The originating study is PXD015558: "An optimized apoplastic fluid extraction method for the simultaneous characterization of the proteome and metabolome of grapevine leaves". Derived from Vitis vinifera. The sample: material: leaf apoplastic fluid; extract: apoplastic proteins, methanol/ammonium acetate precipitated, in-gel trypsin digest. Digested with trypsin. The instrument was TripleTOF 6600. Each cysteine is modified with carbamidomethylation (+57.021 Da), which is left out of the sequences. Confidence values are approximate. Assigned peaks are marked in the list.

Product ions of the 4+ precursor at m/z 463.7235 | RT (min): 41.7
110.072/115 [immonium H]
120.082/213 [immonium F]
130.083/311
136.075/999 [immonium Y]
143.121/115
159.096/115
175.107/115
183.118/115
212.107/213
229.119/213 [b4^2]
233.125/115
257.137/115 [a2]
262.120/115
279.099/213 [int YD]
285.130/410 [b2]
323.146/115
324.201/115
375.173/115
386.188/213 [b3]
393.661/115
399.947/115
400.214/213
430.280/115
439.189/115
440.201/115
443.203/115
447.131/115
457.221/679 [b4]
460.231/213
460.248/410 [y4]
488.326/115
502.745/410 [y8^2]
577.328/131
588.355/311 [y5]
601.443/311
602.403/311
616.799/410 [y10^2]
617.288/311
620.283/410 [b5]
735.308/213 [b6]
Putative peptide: HFTAYDLDDWKGIDR
Estimated confidence: 99%
Formula: C84H118N22O26
Theoretical neutral mass: 1850.8588 Da
Share of listed intensity explained: 57%
Bonds covered: 8 of 14
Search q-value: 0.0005
Precursor neutral mass: 1850.865 Da
Stretches of unproven order: H1-F2, D8-W10, G12-R15